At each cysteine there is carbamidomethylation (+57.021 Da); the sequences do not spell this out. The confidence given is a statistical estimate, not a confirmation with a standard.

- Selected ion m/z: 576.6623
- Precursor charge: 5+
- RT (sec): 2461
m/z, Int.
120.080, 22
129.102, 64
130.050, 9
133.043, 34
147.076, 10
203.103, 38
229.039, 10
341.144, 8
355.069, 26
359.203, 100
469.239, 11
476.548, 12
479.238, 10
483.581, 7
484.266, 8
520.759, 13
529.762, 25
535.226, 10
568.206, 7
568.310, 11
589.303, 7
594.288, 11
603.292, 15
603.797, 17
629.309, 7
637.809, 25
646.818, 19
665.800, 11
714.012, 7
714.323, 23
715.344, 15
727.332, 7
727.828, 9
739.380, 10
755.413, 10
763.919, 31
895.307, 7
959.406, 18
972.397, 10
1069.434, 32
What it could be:
* KRCHEFVTFSCPGADKGPDTDDPRS [0.90]
Modified residues: only the fixed ones
Theoretical neutral mass: 2878.2763 Da
Error: -0.4 ppm
Bonds covered: 8 of 24
Source protein: Protein kinase C alpha type (PRKCA, P17252)
Position in protein: 76-100
Assigned peaks:
mz,ion
120.080,immonium F
133.043,immonium C(cam)
341.144,PGAD internal
359.203,y3
469.239,PGADK internal
476.548,y14³⁺
479.238,b7²⁺
520.759,b8-H2O²⁺
529.762,b8²⁺
594.288,b9-H2O²⁺
603.292,b9²⁺
603.797,b9²⁺ 13C
637.809,b10-H2O²⁺
646.818,b10²⁺
665.800,y13²⁺
714.323,y14²⁺
959.406,y9

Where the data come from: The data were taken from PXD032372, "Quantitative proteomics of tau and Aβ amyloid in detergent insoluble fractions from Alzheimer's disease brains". The sample comes from Homo sapiens. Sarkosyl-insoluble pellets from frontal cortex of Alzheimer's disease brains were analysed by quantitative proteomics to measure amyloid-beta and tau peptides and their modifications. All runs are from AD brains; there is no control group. Experimental condition: material: frontal cortex; clinical group: Alzheimer's disease. enzyme=Lys-N. Tandem mass spectra were obtained on Orbitrap Eclipse by means of HCD fragmentation.